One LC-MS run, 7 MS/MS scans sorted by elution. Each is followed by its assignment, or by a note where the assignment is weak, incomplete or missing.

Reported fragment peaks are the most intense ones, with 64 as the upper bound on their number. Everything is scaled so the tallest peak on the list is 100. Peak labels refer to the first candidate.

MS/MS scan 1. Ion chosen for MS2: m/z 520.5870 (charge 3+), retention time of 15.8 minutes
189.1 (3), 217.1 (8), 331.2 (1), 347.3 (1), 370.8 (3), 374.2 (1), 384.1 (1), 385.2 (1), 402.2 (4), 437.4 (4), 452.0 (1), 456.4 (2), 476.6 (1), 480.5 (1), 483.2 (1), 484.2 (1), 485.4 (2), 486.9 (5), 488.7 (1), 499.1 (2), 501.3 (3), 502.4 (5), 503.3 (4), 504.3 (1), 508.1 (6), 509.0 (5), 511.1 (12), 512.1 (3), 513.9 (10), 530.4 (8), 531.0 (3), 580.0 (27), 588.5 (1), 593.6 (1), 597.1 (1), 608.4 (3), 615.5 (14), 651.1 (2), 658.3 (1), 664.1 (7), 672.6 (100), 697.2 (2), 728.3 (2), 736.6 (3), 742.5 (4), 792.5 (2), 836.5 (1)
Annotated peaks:
  511.1 y4
  608.4 y5 +P
  437.4 y7^2+ +HQ
  486.9 y8^2+ +V
  530.4 y9^2+ +S
  580.0 y10^2+ +V
  615.5 y11^2+ +A
  672.6 y12^2+ +N
  217.1 b2 +SE
  402.2 b4 +NA
  501.3 b5 +V
  189.1 a2
  512.1 y4 M+1
Likeliest peptide: SENAVSVHQPYNSK
Confidence: high, 99%
Other contenders: none close
Formula: C66H102N20O24

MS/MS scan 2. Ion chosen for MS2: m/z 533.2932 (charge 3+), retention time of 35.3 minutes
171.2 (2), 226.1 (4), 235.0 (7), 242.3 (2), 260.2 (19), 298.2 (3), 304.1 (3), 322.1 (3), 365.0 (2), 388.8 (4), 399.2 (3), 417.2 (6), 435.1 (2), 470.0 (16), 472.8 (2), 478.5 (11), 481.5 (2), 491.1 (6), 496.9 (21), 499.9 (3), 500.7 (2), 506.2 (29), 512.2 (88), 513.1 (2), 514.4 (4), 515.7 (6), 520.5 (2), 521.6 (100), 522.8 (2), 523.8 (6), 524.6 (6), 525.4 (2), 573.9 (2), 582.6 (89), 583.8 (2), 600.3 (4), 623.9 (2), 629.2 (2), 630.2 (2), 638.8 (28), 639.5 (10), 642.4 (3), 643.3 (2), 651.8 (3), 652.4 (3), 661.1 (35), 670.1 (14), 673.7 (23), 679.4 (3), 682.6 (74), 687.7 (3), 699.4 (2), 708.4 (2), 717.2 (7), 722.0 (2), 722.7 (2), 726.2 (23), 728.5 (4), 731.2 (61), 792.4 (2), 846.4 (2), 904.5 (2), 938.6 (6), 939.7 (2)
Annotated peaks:
  260.2 y2 +IK
  600.3 y5 +NPE
  728.5 y6 +K
  938.6 y8 +PI
  470.0 y8^2+
  582.6 y10^2+ +PQ
  638.8 y11^2+ +L
  682.6 y12^2+ +S
  235.0 b2 +M[Oxidation]S
  322.1 b3 +S
  435.1 b4 +L
  499.9 b9^2+
  670.1 b12^2+ +NPE
  673.7 y12-H2O^2+
  478.5 y13-H2O^3+
  304.1 b3-H2O
  417.2 b4-H2O
  642.4 b6-H2O
  661.1 b12-H2O^2+
  726.2 y13^2+ or b13^2+
  939.7 y8 M+1
Likeliest peptide: M[Oxidation]SSLPQPIKNPEIK
Confidence: high, 99%
Other contenders: none close
Formula: C70H120N18O22S

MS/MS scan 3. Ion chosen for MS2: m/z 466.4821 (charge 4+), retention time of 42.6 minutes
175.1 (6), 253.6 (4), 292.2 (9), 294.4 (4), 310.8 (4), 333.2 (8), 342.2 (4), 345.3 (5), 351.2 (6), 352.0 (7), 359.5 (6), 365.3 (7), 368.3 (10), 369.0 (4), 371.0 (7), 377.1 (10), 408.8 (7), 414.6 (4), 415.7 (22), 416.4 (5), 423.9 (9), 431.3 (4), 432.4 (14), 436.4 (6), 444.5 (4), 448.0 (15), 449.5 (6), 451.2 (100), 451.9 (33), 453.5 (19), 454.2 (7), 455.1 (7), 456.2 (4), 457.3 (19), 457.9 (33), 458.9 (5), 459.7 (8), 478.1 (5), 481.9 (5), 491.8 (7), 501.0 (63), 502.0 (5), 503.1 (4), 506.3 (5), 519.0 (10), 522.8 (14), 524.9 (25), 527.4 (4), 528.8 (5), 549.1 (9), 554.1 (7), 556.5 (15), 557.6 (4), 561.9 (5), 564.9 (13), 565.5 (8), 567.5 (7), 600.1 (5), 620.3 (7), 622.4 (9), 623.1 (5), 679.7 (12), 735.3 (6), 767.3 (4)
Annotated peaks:
  175.1 y1 +R
  451.2 y7^2+
  501.0 y8^2+ +V
  564.9 y9^2+ +Q
  377.1 y9^3+
  622.4 y10^2+ +D
  679.7 y11^2+ +N
  453.5 y11^3+
  524.9 y13^3+ +VN[Deamidated]
  292.2 b2 +YK
  506.3 b4 +VN[Deamidated]
  620.3 b5 +N
  735.3 b6 +D
  368.3 b6^2+
  432.4 b7^2+ +Q
Likeliest peptide: YKVN[Deamidated]NDQVAFEELHR
Confidence: medium, 75%
Other contenders: YKVNN[Deamidated]DQVAFEELHR, very low, 20%
Positional isomers that this scan does not fully resolve.

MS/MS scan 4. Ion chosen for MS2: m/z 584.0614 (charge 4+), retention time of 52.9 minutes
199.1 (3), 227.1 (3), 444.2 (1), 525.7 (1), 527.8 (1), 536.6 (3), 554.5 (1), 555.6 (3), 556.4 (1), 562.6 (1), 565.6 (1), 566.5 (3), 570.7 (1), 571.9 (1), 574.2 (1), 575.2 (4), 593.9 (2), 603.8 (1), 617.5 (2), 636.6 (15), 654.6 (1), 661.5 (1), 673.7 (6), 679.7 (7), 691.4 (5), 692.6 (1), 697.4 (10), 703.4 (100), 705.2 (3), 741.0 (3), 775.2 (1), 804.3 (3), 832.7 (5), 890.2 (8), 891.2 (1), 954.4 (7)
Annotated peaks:
  705.2 y12^2+
  804.3 y14^2+ +PT
  536.6 y14^3+
  832.7 y15^2+ +G
  890.2 y16^2+ +N[Deamidated]
  617.5 y17^3+ +A
  954.4 y18^2+ +G
  636.6 y18^3+
  679.7 y19^3+ +E
  703.4 y20^3+ +A
  741.0 y21^3+ +I
  697.4 y20-H2O^3+
Likeliest peptide: IIAEGAN[Deamidated]GPTTMGADKIFLERK
Confidence: low, 55%
Other contenders: another sequence or form, low, 45%

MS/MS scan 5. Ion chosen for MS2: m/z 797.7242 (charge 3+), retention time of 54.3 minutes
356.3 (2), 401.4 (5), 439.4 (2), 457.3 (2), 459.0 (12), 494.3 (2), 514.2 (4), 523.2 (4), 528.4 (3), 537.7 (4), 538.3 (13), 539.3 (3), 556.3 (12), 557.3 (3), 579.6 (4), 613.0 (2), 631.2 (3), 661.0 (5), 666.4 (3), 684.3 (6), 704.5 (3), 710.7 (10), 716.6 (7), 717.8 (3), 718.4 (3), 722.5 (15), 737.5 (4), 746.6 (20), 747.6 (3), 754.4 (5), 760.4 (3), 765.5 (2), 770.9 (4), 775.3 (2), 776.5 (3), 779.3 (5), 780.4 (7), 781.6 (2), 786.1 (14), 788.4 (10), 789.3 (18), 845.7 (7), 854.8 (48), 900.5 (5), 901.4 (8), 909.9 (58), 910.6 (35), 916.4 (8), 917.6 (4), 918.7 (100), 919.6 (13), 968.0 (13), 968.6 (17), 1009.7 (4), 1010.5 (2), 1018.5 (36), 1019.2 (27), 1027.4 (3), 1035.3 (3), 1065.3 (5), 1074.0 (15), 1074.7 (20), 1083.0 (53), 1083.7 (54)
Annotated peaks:
  494.3 y4
  631.2 y5 +H
  916.4 y8 +N[Deamidated]GL
  459.0 y8^2+
  661.0 y11^2+ +YLQ
  746.6 y13^2+ +GN
  854.8 y15^2+ +DT
  918.7 y16^2+ +Q
  968.0 y17^2+ +V
  1018.5 y18^2+ +T
  1083.0 y19^2+ +E
  722.5 y19^3+
  356.3 b3 +LLE
  457.3 b4 +T
  556.3 b5 +V
  684.3 b6 +Q
  900.5 b8 +DT
  1074.0 y19-H2O^2+
  538.3 b5-H2O
  539.3 b5-H2O M+1
  557.3 b5 M+1
  917.6 y8 M+1
Likeliest peptide: LLETVQDTGNYLQN[Deamidated]GLHEM[Oxidation]AK
Confidence: fairly high, 95%
Other contenders: none close
Formula: C102H163N27O37S

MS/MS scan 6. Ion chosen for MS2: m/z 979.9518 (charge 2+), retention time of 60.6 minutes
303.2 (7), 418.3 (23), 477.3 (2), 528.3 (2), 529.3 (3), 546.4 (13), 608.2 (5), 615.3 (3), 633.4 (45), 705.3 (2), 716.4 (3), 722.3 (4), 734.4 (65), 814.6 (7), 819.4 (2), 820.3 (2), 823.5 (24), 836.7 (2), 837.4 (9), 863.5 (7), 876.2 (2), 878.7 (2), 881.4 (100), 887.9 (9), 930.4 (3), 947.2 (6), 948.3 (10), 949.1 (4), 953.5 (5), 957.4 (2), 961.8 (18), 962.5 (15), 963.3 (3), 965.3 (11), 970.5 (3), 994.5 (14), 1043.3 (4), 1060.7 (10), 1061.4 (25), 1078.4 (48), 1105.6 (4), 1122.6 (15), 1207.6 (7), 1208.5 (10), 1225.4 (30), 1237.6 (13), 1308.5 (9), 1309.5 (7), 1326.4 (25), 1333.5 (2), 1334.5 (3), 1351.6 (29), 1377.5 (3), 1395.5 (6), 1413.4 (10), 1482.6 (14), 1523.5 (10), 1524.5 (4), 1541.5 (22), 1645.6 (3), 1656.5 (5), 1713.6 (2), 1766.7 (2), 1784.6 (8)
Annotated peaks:
  303.2 y3 +GAR
  418.3 y4 +N[Deamidated]
  546.4 y5 +Q
  633.4 y6 +S
  734.4 y7 +T
  881.4 y8 +F
  994.5 y9 +I
  1122.6 y10 +Q
  1237.6 y11 +D
  1351.6 y12 +N
  1482.6 y13 +M
  1645.6 y14 +Y
  823.5 y14^2+
  887.9 y15^2+ +E
  477.3 b4
  608.2 b5 +M
  722.3 b6 +N
  837.4 b7 +D
  965.3 b8 +Q
  1078.4 b9 +I
  1225.4 b10 +F
  1326.4 b11 +T
  1413.4 b12 +S
  1541.5 b13 +Q
  1656.5 b14 +N[Deamidated]
  1713.6 b15 +G
  1784.6 b16 +A
  528.3 y5-H2O
  529.3 y5-NH3
  615.3 y6-H2O
  716.4 y7-H2O
  863.5 y8-H2O
  1105.6 y10-NH3
  1333.5 y12-H2O
  1334.5 y12-NH3
  705.3 b6-NH3
  819.4 b7-H2O
  820.3 b7-NH3
  947.2 b8-H2O
  948.3 b8-NH3
  1061.4 b9-NH3
  1207.6 b10-H2O
  1208.5 b10-NH3
  1308.5 b11-H2O
  1395.5 b12-H2O
  1523.5 b13-H2O
  1766.7 b16-H2O
  949.1 b8-NH3 M+1
  1524.5 b13-H2O M+1
Likeliest peptide: ALEYMNDQIFTSQN[Deamidated]GAR
Confidence: high, 99%
Other contenders: none close
Formula: C83H127N23O30S

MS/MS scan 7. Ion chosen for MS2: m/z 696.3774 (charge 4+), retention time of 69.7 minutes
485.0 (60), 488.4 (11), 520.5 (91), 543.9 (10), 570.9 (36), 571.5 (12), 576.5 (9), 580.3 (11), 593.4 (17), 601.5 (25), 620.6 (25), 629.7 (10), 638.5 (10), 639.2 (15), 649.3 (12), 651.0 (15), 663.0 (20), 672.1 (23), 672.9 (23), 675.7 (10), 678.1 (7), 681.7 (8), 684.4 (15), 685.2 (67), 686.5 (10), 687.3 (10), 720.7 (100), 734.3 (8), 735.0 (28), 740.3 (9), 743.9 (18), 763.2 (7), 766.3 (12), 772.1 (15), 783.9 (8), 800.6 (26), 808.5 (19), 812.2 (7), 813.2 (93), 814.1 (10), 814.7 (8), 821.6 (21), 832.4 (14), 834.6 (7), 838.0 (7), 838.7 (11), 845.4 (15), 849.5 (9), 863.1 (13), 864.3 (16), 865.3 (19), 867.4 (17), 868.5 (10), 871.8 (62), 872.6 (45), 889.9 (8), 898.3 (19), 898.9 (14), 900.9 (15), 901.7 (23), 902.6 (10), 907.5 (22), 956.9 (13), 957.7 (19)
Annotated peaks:
  485.0 y8^2+
  520.5 y9^2+ +A
  570.9 y10^2+ +T
  685.2 y12^2+ +EV
  720.7 y13^2+ +A
  813.2 y14^2+ +W
  681.7 y17^3+ +WET
  740.3 b8
  672.1 b12^2+
  772.1 b14^2+ +AE
  821.6 b15^2+ +V
  907.5 b17^2+ +TA
  871.8 b16^2+ or y7
Likeliest peptide: AVVAAKEAWETWAEVTAPQRGEILR as its M+1 isotope
Confidence: high, 99%
Other contenders: none close
Formula: C125H197N35O37

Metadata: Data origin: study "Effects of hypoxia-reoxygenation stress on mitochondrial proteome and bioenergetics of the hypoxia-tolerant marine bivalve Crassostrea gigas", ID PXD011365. Organism: Magallana gigas. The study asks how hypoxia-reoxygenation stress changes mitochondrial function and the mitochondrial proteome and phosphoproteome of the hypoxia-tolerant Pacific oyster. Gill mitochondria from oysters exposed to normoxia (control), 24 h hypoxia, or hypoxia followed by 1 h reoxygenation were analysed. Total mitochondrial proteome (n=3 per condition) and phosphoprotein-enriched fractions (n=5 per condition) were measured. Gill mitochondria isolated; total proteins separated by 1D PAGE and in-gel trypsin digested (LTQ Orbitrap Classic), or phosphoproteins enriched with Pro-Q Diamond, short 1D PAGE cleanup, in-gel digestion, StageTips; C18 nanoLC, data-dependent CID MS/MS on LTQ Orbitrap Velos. Sample conditions: material: gill mitochondria. Enzymatic digestion was performed using trypsin. Fragmentation = CID. Low-resolution MS/MS; allow 0.5 m/z on fragment masses.